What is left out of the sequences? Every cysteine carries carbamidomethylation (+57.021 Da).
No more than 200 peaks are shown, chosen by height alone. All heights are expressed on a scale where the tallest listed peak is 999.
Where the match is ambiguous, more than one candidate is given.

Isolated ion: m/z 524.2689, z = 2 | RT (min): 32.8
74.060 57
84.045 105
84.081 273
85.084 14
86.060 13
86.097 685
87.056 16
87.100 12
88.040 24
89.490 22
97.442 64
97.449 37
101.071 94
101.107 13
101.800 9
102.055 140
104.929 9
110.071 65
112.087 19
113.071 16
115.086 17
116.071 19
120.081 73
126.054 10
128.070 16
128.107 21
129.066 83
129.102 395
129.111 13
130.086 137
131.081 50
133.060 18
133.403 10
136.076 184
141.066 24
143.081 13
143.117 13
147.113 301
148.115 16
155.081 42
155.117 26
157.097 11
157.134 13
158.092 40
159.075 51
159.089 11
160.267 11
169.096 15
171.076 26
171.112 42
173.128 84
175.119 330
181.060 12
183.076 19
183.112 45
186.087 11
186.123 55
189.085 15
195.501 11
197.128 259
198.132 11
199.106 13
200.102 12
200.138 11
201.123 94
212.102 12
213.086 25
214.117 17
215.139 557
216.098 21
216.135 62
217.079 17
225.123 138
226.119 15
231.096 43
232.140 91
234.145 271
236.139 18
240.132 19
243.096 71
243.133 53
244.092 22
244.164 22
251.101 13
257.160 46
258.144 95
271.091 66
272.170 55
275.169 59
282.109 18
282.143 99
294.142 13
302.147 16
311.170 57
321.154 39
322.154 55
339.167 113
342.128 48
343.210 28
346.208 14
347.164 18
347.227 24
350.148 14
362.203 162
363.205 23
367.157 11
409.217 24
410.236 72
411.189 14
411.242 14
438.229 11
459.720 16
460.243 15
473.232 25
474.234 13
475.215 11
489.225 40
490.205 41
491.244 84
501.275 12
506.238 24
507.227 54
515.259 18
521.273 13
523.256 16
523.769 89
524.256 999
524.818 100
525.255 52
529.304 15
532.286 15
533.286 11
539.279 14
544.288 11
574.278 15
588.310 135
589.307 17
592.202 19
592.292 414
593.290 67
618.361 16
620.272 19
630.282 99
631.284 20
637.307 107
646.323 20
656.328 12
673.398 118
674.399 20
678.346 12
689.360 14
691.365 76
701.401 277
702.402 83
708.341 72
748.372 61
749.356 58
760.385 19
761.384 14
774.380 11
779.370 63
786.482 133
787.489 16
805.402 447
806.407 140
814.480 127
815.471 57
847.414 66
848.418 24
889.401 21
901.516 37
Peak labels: imm. T 74.060; imm. E-H2O 84.045; imm. K-NH3 84.081; imm. K-NH3 isotope 85.084; imm. L/I 86.097; imm. L/I isotope 87.100; imm. Q 101.071; imm. K 101.107; a1 102.055; y1-H2O 129.102; y1-NH3 130.086; y1 147.113; y1 isotope 148.115; int GGV 214.117; a2 215.139; b2-H2O 225.123; b2 243.133; y2-H2O 257.160; y2-NH3 258.144; y2 275.169; b3-H2O 282.143; b4-H2O 339.167; y3 362.203; y3 isotope 363.205; b5-H2O 438.229; y4-H2O 473.232; y4-H2O isotope 474.234; y4 491.244; p-H2O++ 515.259; b6-H2O 539.279; y5-H2O 574.278; y5 592.292; y5 isotope 593.290; y6 691.365; y8 805.402; y8 isotope 806.407
Best hit: EIGGVTESQK
Assignment confidence: 99%
Alternative assignments: none close
Chemical formula: C43H74N12O18
Bond coverage: 7 of 9
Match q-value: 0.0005
Source protein: Protein piccolo (Pclo, Q9QYX7)
Taxon: Mus musculus

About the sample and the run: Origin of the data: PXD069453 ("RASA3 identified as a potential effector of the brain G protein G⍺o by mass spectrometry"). Taxon: Mus musculus. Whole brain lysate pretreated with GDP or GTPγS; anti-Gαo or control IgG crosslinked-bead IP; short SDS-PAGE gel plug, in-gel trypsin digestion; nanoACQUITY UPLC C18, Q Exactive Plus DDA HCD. Conditions of this sample: material: whole brain lysate immunoprecipitate; treatment: anti-Gαo IP, GTPγS; dose: 100 µM nucleotide; extract: gel plug in-gel tryptic digest. Cleavage enzyme: trypsin. Acquisition details: instrument Q Exactive Plus, fragmentation HCD.